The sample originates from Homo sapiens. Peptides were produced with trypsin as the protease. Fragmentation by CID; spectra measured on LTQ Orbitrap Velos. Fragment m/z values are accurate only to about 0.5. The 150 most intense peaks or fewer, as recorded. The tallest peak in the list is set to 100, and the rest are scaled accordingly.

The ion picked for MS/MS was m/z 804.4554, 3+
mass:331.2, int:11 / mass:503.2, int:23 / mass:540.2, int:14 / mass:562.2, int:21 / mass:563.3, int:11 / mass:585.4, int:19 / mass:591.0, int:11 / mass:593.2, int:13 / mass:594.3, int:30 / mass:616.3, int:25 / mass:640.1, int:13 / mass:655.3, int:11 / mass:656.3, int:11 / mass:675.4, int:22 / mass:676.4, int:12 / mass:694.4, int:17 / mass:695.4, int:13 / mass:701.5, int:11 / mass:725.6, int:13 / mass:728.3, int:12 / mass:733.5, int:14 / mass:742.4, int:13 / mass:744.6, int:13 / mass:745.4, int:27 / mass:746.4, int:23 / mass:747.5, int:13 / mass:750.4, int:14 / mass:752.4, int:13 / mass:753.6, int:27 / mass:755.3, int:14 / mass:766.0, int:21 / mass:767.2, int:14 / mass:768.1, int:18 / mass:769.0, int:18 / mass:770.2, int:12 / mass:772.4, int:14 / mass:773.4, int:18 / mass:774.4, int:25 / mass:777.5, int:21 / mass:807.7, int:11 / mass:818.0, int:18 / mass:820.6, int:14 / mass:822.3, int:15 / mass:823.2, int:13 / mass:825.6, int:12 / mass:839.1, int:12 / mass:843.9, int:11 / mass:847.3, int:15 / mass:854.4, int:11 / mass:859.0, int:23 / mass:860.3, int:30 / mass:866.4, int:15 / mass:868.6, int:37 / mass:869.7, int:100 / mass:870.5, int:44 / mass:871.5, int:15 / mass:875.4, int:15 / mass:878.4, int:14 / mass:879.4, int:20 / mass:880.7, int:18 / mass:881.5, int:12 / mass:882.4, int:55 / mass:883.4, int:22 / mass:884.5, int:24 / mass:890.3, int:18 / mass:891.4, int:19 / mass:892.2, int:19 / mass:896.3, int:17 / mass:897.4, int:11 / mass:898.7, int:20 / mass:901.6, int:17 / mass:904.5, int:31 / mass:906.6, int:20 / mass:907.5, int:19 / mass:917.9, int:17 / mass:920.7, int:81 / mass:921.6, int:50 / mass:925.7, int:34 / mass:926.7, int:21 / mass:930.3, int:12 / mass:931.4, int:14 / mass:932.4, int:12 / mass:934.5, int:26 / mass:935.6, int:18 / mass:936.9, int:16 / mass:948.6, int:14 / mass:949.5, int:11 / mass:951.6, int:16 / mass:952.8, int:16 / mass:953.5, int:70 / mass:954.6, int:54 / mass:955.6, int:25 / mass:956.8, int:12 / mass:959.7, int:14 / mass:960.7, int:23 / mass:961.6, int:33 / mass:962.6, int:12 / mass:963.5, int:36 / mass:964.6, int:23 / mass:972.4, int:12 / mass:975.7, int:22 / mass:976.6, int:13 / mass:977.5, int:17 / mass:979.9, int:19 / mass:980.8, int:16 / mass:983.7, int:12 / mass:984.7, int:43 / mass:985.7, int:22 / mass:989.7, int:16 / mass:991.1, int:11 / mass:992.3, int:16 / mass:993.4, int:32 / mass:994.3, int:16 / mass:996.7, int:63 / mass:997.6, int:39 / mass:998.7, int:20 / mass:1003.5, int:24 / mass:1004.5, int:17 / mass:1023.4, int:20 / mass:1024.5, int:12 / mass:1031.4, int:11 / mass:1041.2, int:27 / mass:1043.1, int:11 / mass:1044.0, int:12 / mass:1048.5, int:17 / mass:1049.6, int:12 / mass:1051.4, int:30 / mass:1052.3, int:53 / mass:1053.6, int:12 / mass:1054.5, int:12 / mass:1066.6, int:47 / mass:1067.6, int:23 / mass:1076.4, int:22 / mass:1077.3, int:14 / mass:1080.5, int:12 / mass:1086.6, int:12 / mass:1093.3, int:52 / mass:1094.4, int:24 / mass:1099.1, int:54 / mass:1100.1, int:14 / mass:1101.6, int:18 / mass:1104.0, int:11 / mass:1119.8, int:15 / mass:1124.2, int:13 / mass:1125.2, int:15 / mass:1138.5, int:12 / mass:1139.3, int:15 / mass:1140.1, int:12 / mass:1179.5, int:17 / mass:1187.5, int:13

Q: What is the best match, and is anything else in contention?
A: K[+8.0142]GLIAAIC[+57.0215]AGPTALLAHEIGFGSK[+8.0142] [near certain, 99%]

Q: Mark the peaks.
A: y9 (953.5); y20^2 (996.7); y8 (882.4); y9 M+1 (954.6); y10 (1066.6); b10 (963.5); y18^2 (925.7); y7 (745.4); y15^2 (753.6); y6 (616.3); b10 M+1 (964.6); y10 M+1 (1067.6); y5 (503.2); b7 (675.4); y8 M+1 (883.4); b18^2 (898.7); b20^2 (983.7)

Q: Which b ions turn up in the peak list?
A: b7, b10, b18 and b20.